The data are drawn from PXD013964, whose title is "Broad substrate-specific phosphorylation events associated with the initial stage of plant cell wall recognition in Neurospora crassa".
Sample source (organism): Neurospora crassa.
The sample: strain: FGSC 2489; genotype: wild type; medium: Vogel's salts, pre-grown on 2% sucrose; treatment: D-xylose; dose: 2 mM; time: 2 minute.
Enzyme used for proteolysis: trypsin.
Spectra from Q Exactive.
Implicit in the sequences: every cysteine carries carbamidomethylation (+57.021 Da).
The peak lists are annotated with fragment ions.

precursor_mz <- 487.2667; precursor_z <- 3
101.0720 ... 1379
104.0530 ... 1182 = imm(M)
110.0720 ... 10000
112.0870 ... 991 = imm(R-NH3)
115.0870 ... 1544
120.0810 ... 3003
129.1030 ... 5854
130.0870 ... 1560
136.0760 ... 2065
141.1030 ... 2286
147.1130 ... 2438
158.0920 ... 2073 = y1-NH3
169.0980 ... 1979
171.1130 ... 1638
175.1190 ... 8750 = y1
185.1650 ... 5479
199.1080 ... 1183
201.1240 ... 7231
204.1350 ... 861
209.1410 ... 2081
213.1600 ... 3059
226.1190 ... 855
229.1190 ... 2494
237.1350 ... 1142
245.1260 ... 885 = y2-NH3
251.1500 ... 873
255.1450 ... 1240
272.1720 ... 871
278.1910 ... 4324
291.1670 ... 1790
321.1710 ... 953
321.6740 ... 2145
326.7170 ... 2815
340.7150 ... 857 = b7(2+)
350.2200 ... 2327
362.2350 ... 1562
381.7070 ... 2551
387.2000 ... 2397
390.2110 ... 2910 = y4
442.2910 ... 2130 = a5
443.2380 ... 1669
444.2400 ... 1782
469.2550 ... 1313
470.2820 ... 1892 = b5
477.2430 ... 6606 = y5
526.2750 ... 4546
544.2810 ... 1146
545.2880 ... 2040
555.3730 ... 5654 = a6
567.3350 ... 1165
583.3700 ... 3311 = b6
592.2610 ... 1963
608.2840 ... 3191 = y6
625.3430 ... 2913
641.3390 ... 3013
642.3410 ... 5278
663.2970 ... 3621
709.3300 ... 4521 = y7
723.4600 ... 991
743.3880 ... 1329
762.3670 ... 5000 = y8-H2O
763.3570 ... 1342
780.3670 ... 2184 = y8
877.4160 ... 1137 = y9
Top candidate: RKGGALPATMSGASR
Assignment confidence: 99%
Also possible: -
Mods: none
Formula: C59H106N22O19S
Calculated mass: 1458.7725 Da
Precursor error: +3.9 ppm
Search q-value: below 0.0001
From protein: Microtubule-associated protein RP/EB family member 1 (NCU00243, Q7RZW8)
Protein's organism: Neurospora crassa
Neutral mass: 1458.778 Da
Residues whose order the peaks leave open: R1-A5, G12-S14